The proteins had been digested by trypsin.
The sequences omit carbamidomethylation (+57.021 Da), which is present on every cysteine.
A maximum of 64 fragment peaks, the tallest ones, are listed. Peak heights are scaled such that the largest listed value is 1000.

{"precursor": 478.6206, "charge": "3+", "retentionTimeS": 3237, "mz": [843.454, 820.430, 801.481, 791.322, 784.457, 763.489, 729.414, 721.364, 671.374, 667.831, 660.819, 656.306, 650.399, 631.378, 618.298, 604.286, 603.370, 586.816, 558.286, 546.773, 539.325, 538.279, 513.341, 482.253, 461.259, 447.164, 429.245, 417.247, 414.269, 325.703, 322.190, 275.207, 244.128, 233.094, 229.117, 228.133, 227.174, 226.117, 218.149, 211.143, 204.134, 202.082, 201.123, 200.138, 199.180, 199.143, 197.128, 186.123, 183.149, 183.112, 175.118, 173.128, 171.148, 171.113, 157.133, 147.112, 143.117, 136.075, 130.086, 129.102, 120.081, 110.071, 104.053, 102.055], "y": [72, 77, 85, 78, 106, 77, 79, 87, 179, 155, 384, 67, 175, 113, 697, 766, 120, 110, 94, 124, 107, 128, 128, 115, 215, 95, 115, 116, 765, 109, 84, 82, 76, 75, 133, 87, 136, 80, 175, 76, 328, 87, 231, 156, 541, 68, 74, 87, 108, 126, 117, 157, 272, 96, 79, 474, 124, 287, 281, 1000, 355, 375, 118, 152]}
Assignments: y1+ (147.112); y2+ (204.134); y4+ (414.269); y5+ (513.341); y6+ (650.399); y6++ (325.703); y7+ (763.489); y10++ (539.325); y11++ (603.370); b2+ (229.117); b5+ (558.286); b6+ (671.374); b7+ (784.457); b8++ (461.259); y1-H2O+ (129.102); y1-NH3+ (130.086); y2-H2O+ (186.123); a2+ (201.123); H immonium (110.071)
Candidate sequences: {"LDKSNIIHVPIGK": "99%"}
Modified residues: none | Theoretical neutral mass: 1432.8402 Da | Error: -0.2 ppm | Explained intensity: 41% | Bonds covered: 9 of 12 | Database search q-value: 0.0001 | Residues the ladder does not order: L1-D2, S4-N5, P10-I11